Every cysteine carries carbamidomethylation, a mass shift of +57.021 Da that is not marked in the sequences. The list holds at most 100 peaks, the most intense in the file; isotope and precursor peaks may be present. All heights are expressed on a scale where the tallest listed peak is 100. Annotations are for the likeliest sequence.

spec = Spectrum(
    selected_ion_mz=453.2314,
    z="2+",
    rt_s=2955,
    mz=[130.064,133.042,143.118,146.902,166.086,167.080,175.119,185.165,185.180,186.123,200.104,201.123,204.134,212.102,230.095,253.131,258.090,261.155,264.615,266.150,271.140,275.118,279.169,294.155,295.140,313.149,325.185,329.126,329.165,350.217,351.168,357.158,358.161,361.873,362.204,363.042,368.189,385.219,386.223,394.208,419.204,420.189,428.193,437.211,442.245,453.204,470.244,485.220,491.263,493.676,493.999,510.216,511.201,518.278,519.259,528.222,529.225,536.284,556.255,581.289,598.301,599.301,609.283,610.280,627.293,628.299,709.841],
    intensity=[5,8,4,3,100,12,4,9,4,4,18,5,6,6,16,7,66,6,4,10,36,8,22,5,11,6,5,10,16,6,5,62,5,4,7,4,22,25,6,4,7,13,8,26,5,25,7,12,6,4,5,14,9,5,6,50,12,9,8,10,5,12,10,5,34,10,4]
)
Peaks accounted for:
y1 +F: 166.086
y2 +L: 279.169
b2 +QA: 200.104
b3 +A: 271.140
b4 +P: 368.189
b5 +C: 528.222
b6 +V: 627.293
b3-H2O: 253.131
b4-NH3: 351.168
b5-H2O: 510.216
b5-NH3: 511.201
b6-H2O: 609.283
APC internal: 329.126
PCV internal: 357.158
APCV internal: 428.193
PCVL internal: 470.244
immonium C(cam): 133.042
PCV internal M+1: 358.161
b5 M+1: 529.225
b6 M+1: 628.299
Hits:
* QAAPCVLF	0.99
PTMs: only the fixed ones; Precursor mass error: +0.6 ppm; Matched intensity: 51%; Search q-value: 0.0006; Source protein: Transitional endoplasmic reticulum ATPase (Vcp, Q01853); Location: 568-575; Order taken from the database: Q1-A2

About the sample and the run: The sample was sourced from Mus musculus. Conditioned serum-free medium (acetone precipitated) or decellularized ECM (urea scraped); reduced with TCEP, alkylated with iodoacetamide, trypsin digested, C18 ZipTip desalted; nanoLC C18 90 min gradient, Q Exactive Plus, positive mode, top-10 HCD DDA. Proteolysis was carried out with trypsin. The fragments were produced by HCD.